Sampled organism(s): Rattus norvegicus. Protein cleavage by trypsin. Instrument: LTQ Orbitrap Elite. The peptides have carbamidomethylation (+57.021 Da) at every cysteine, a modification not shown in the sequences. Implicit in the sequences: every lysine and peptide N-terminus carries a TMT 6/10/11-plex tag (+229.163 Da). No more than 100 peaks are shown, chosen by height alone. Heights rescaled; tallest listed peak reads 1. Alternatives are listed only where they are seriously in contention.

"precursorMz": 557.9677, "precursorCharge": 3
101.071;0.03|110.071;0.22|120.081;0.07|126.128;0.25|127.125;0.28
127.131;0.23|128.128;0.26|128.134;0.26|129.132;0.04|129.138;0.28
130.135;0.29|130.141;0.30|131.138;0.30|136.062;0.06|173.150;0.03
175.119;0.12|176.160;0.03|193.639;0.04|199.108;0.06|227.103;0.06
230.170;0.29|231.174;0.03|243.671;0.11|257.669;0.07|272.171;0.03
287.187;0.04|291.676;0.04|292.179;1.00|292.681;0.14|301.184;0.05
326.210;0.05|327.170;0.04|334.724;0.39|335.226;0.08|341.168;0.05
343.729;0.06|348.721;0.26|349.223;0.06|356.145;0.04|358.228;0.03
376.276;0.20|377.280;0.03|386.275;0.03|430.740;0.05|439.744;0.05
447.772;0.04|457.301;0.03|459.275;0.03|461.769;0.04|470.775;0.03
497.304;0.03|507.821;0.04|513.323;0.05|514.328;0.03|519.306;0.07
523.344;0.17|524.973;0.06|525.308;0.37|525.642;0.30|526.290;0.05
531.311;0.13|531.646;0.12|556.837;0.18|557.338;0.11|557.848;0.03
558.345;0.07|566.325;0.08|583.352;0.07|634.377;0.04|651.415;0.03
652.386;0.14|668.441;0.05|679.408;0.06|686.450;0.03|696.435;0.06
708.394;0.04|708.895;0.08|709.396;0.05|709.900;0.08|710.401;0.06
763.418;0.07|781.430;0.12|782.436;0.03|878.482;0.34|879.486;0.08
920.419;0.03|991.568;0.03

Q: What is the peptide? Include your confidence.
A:
- RQS[Phospho]IPEEFK (0.99)

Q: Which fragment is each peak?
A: Imm-Q = 101.07, Imm-F = 120.08, reporter = 126.13, reporter = 127.13, reporter = 127.13, reporter = 128.13, reporter = 128.13, reporter = 129.13, reporter = 129.14, reporter = 130.14, reporter = 130.14, reporter = 131.14, b1++ = 193.64, internal PE-CO = 199.11, internal PE = 227.10, tag ion = 230.17, tag ion 13C = 231.17, b2++ = 257.67, b3-H3PO4++ = 292.18, b3-H3PO4++ 13C = 292.68, b3++ = 341.17, b4-H3PO4++ = 348.72, b4-H3PO4++ 13C = 349.22, internal PEE = 356.15, y1 = 376.28, y1 13C = 377.28, b1 = 386.28, y5-H2O++ = 430.74, y5++ = 439.74, b6-H3PO4++ = 461.77, b2-NH3 = 497.30, y2 = 523.34, precursor-H3PO4+++ = 525.31, precursor-H3PO4+++ 13C = 525.64, b7-H3PO4++ = 526.29, b3-H3PO4 = 583.35, y3-H2O = 634.38, y3 = 652.39, b4-H3PO4 = 696.44, y4-H2O = 763.42, y4 = 781.43, y4 13C = 782.44, y5 = 878.48, y5 13C = 879.49, y6 = 991.57

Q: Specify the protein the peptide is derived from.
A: Glutamate receptor-interacting protein 1 (Grip1, P97879), residues 41 to 49.

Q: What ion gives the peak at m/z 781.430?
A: m/z: 781.430 | Ion: y4 | Description: the last 4 residues (EEFK), charge 1+